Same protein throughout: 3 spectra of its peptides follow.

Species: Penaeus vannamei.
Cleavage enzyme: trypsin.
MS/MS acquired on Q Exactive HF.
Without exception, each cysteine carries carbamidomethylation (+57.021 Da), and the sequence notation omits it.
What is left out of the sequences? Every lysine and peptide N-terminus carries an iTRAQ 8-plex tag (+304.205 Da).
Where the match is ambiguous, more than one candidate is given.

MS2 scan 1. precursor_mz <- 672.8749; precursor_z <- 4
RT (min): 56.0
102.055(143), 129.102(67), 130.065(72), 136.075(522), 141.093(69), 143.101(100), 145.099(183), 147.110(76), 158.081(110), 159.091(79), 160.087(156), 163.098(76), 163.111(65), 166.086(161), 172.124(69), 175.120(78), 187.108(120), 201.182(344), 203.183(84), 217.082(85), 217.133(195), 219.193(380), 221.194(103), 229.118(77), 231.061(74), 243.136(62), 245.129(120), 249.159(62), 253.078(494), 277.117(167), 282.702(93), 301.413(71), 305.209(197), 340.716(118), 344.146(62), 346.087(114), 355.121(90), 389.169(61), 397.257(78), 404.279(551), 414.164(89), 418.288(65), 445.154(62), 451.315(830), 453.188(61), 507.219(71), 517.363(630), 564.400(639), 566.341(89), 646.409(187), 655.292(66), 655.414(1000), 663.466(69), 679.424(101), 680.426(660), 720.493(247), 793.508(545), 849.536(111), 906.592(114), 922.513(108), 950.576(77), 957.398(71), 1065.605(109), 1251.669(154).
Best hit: VIYLLDDDVSSVDTEGVLK
Match confidence: 99%
Alternative assignments: none
Fragment ions: 451.32 y1, 564.40 y2, 282.70 y2^2+, 663.47 y3, 720.49 y4, 849.54 y5, 950.58 y6, 1065.61 y7, 404.28 b1, 517.36 b2, 680.43 b3, 793.51 b4, 906.59 b5, 1251.67 b8, 187.11 int. VS, 217.08 int. DT, 229.12 int. LD, 231.06 int. DD, 344.15 int. LDD, 346.09 int. DDD, 445.15 int. DDDV, 102.06 immonium E, 136.08 immonium Y, 305.21 cleaved tag

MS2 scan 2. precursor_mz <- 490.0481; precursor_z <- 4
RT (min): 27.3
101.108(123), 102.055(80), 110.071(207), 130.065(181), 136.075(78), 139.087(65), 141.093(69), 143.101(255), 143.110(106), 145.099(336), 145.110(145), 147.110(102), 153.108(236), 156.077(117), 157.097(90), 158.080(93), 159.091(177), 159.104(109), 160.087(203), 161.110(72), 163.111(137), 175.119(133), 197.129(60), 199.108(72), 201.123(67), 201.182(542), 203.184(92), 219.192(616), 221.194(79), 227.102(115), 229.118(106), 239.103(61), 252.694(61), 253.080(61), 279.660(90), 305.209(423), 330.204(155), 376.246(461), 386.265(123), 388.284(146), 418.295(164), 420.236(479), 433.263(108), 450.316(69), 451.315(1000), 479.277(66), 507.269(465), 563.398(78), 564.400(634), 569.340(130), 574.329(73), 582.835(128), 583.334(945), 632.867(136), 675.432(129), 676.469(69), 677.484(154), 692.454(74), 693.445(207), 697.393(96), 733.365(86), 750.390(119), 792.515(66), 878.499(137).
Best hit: DSPEKVELK
Match confidence: 99%
Alternative assignments: none
Fragment ions: 451.32 y1, 564.40 y2, 693.45 y3, 792.52 y4, 420.24 b1, 507.27 b2, 733.37 b4, 583.33 b5^2+, 632.87 b6^2+, 697.39 b7^2+, 675.43 y3-18, 574.33 b5-18^2+, 479.28 a2, 102.06 immonium E, 305.21 cleaved tag

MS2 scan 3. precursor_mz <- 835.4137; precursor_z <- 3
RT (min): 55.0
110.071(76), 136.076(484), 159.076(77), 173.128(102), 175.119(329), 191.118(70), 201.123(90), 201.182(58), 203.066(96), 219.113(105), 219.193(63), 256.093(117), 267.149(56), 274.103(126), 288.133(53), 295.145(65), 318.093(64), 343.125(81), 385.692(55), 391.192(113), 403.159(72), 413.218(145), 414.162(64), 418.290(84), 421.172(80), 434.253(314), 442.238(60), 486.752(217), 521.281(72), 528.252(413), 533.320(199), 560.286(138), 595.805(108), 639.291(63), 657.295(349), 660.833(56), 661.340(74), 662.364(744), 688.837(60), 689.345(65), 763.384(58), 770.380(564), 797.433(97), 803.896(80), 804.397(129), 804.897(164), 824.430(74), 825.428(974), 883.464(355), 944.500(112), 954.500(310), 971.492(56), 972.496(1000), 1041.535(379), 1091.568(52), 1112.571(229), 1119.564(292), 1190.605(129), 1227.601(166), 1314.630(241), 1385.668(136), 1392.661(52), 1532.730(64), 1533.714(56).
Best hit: EVEYFFASDASAIIEHTDR
Match confidence: 99%
Alternative assignments: none
Fragment ions: 175.12 y1, 391.19 y3, 528.25 y4, 657.30 y5, 770.38 y6, 385.69 y6^2+, 883.46 y7, 442.24 y7^2+, 954.50 y8, 1041.54 y9, 1112.57 y10, 1227.60 y11, 1314.63 y12, 1385.67 y13, 1532.73 y14, 434.25 b1, 533.32 b2, 662.36 b3, 825.43 b4, 972.50 b5, 1119.56 b6, 1190.61 b7, 1392.66 b9, 639.29 y5-18, 797.43 a4, 944.50 a5, 1091.57 a6, 159.08 int. AS, 191.12 int. FA-28, 203.07 int. SD, 219.11 int. FA, 256.09 int. ASD-18, 267.15 int. FF-28, 274.10 int. ASD, 295.15 int. FF, 421.17 int. FASD, 110.07 immonium H, 136.08 immonium Y

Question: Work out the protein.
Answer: glutamine--fructose-6-phosphate transaminase (isomerizing) (C7M84_025573, A0A423TXW9).

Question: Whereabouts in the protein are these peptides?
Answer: DSPEKVELK (185-193), EVEYFFASDASAIIEHTDR (224-242), VIYLLDDDVSSVDTEGVLK (243-261).

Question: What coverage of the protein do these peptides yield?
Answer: The sequence coverage is 47 of 652 residues, equal to 7%.